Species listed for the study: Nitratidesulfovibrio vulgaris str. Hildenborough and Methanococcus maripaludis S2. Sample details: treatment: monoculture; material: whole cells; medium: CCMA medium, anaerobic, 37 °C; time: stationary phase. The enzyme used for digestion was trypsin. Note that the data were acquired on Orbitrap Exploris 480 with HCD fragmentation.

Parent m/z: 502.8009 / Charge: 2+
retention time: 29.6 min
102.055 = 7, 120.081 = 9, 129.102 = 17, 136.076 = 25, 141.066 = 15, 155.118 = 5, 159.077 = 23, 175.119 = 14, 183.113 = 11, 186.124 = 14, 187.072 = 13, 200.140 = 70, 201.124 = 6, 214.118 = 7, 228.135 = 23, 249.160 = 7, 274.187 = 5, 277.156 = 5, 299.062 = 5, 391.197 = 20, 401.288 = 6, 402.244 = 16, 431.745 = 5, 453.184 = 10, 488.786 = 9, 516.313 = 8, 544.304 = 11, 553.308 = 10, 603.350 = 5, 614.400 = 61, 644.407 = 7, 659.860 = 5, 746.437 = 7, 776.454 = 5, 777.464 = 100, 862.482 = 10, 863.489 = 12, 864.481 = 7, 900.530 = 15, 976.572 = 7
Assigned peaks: 136.08: imm Y, 175.12: y1, 200.14: a2, 228.14: b2, 249.16: int. LY-CO, 277.16: int. LY, 391.20: b3, 402.24: y3, 603.35: b5, 614.40: y5, 777.46: y6
Peptide: NLYLVLNR, probability 0.90
Modifications: none | Chemical formula: C46H77N13O12 | Mass error: +5.7 ppm | Bonds covered: 4 of 7 | From protein: CobQ/CobB/MinD/ParA nucleotide binding domain-containing protein (MMP0982, Q6LYK9) | Position in protein: 181-188 | Measured neutral mass: 1003.587 Da | Order not shown by the fragments: N1-L2, L4-V5, L6-N7
Another precursor seems to contribute: GENVELSMKDLIR [z=3] - 187.07: b2, 401.29: y3, 516.31: y4, 644.41: y5, 862.48: y7